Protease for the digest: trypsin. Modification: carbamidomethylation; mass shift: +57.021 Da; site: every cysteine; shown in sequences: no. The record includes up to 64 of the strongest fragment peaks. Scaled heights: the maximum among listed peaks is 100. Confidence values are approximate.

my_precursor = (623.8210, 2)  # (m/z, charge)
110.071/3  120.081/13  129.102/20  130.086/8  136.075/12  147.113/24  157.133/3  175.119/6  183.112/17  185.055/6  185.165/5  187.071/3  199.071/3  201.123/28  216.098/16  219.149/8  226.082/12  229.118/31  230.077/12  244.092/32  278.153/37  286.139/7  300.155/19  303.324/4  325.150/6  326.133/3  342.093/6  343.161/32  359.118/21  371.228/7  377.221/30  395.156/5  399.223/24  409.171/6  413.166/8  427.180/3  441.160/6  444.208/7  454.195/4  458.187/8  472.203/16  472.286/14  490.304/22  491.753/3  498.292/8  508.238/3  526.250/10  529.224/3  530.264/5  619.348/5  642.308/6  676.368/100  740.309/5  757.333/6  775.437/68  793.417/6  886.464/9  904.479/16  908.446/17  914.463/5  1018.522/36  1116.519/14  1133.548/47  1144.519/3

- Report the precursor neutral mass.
  With 1.00728 as the proton mass, (m/z − 1.00728) × 2 = 1245.627 Da.

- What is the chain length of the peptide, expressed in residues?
  The peptide has 11 residues.

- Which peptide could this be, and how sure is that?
  1) IDNEVGEIVMK, 0.99

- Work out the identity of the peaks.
  y1 147.11 | y2 278.15 | y3 377.22 | y4 490.30 | y5 619.35 | y6 676.37 | y7 775.44 | y8 904.48 | y9 1018.52 | y10 1133.55 | b2 229.12 | b3 343.16 | b4 472.20 | b7 757.33 | y1-18 129.10 | y1-17 130.09 | y8-18 886.46 | y10-17 1116.52 | b3-18 325.15 | b3-17 326.13 | b4-18 454.20 | b7-17 740.31 | a2 201.12 | a4 444.21 | int GE 187.07 | int NE-28 216.10 | int NE-18 226.08 | int DN 230.08 | int NE 244.09 | int EVG 286.14 | int GEI 300.16 | int DNE 359.12 | int VGEI 399.22 | int DNEV 458.19